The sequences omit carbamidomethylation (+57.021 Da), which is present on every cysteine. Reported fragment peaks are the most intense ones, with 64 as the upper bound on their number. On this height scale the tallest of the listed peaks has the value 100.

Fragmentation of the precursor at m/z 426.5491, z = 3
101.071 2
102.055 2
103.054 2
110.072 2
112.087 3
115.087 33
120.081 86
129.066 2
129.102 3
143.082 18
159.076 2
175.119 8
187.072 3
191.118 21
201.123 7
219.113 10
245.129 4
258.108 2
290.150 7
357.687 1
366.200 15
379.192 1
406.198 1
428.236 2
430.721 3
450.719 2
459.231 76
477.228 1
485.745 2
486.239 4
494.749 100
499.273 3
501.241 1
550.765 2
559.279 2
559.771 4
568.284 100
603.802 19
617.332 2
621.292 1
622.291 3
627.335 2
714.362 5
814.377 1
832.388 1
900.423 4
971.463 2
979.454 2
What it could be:
1. AAFAGESQANRR: very strong, 99%
Modified residues: none | Chemical formula: C52H84N20O18 | Calculated mass: 1276.6272 Da | Precursor error: -1.4 ppm | Measured neutral mass: 1276.625 Da
Fragment ions: 101.071 [imm(Q)]; 102.055 [imm(E)]; 112.087 [imm(R-NH3)]; 115.087 [a2]; 120.081 [imm(F)]; 129.066 [internal-AG]; 143.082 [b2]; 159.076 [internal-GE-CO]; 175.119 [y1]; 187.072 [internal-GE]; 191.118 [internal-AF-CO]; 219.113 [internal-AF]; 258.108 [internal-AGE]; 290.150 [b3]; 357.687 [y6-NH3++]; 366.200 [y6++]; 379.192 [y10+++]; 428.236 [y3-NH3]; 430.721 [y7++]; 450.719 [y8-NH3++]; 459.231 [y8++]; 485.745 [y9-H2O++]; 486.239 [y9-NH3++]; 494.749 [y9++]; 499.273 [y4-NH3]; 559.279 [y10-H2O++]; 559.771 [y10-NH3++]; 568.284 [y10++]; 603.802 [y11++]; 627.335 [y5-NH3]; 714.362 [y6-NH3]; 900.423 [y8-NH3]; 971.463 [y9-NH3]

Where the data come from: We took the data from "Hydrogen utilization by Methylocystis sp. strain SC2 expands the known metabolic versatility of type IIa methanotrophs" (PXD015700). Material from Methylocystis hydrogenophila was analysed. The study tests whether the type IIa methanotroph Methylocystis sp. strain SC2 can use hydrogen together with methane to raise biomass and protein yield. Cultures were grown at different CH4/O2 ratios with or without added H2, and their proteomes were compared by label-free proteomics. The sample: strain: SC2; material: cells. For digestion, trypsin was used. Recorded on Q Exactive.